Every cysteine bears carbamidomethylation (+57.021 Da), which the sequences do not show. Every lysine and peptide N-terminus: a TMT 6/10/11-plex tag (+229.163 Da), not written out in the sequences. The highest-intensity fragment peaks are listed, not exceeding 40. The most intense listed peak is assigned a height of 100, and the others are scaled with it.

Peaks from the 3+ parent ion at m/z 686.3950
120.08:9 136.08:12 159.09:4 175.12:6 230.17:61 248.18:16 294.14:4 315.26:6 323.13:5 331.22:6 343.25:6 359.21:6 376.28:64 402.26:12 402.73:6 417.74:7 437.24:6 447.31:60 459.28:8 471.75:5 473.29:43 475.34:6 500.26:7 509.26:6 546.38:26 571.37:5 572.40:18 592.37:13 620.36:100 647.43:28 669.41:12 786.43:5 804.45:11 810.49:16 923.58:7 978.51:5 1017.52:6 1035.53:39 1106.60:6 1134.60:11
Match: TAAFPSSSGVLYTVAK
Assignment confidence: 0.99
Chemical formula: C89[13C]8H155N19[15N]2O27
Explained intensity: 79%
Residues whose order the peaks leave open: P5-S6
Fragment annotation: 376.28 is y_1, 447.31 is y_2, 546.38 is y_3, 647.43 is y_4, 810.49 is y_5, 923.58 is y_6, 331.22 is b_1, 402.26 is b_2, 473.29 is b_3, 620.36 is b_4, 804.45 is b_6, 978.51 is b_8, 1035.53 is b_9, 1134.60 is b_10, 786.43 is b_6-H2O, 1017.52 is b_9-H2O, 592.37 is a_4, 1106.60 is a_10, 120.08 is immonium F, 136.08 is immonium Y, 230.17 is whole tag

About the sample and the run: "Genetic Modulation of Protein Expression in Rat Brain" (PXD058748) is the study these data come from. Sampled organism(s): Rattus norvegicus. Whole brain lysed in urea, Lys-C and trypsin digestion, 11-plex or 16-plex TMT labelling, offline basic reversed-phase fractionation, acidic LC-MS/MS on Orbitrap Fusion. Digest: trypsin. Tandem mass spectra were obtained on Orbitrap Fusion by means of HCD fragmentation.